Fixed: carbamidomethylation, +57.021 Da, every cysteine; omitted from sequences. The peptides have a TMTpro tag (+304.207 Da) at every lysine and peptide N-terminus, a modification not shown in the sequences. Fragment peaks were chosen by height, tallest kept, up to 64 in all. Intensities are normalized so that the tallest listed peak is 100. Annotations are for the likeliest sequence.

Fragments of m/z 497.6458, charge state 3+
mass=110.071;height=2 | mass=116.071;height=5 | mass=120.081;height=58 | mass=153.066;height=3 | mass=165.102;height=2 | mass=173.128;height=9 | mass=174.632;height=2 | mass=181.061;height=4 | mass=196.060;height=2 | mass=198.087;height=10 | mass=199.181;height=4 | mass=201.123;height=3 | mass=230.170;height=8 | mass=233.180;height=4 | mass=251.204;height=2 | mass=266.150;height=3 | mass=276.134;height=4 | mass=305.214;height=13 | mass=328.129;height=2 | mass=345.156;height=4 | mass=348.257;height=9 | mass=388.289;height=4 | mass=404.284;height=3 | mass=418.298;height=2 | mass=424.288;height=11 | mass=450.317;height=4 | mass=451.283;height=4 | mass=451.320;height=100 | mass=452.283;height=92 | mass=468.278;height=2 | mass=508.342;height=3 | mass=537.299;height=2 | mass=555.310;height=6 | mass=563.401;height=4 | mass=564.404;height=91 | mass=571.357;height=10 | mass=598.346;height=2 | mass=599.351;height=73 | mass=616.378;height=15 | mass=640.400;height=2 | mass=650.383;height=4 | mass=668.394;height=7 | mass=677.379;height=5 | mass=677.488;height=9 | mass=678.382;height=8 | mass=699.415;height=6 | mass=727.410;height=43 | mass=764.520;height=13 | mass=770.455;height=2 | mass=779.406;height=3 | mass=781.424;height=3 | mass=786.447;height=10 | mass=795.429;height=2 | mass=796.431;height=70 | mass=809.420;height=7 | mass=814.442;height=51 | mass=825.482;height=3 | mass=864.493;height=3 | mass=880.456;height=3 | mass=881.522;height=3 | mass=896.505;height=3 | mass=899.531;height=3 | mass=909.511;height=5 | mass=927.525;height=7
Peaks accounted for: F immonium (120.081), internal SL-CO (173.128), internal SL (201.123), internal FQ (276.134), tag ion (305.214), a1 (424.288), y1 (451.320), b1 (452.283), y2 (564.404), a2 (571.357), b2 (599.351), y3 (677.488), a3 (699.415), b3 (727.410), y4 (764.520), a4 (786.447), b4-H2O (796.431), b4 (814.442), a5 (899.531), b5-H2O (909.511), b5 (927.525)
Sequences that fit:
* FFQSLLK: very strong, 99%
Error: +0.1 ppm | Cleavages seen: 6 of 6 | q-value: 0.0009 | Protein match: [F-actin]-monooxygenase MICAL1 (Mical1, D3ZBP4) | Location: 269-275 | Taxon: Rattus norvegicus | Order not fixed by the main ion series: none

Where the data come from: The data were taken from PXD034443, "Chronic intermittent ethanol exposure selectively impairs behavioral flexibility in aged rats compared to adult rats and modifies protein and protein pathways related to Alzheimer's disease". The analysed material came from Rattus norvegicus. Sample details: material: hippocampus; time: young adult (8 weeks old at start); tmt mix: ethanol gavage and water gavage rats; fraction: 5. The digest was prepared with trypsin. MS used: Q Exactive HF.